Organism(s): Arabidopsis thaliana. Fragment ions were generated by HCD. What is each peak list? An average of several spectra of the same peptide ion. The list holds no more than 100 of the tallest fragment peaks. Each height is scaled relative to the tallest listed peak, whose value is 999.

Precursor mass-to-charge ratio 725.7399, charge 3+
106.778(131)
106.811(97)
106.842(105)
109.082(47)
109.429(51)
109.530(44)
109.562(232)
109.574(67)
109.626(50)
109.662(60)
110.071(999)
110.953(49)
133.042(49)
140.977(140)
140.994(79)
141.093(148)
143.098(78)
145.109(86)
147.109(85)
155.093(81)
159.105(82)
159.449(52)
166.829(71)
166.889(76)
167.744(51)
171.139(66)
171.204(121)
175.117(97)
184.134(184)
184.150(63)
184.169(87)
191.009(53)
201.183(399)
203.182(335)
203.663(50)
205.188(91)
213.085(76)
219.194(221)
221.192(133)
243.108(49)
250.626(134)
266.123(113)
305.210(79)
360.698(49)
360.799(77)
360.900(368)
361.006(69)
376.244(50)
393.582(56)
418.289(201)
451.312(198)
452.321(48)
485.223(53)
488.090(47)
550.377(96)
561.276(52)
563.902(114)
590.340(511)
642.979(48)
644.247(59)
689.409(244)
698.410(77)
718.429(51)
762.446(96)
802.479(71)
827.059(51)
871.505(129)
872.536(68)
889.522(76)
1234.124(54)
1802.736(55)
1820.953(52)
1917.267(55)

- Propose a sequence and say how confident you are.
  {"[+304.2054]-LGDVISVHQC[+57.0215]PDVK[+304.2054]": "very high"}

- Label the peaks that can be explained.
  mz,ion
110.071,imm. H
590.340,b3
689.409,b4
418.289,b1
451.312,y1
871.505,b6-H2O
762.446,y4
550.377,y2
305.210,cleaved tag
889.522,b6
802.479,b5
133.042,imm. C(cam)
452.321,y1 isotope

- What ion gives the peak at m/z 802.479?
  Peak at m/z 802.479, assigned b5: the first 5 residues (LGDVI), charge 1+.

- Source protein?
  Cell division control protein 48 homolog A (CDC48A, P54609), residues 100 to 113; number of other genes with the same peptide: 2.

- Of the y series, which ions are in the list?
  y1, y2 and y4.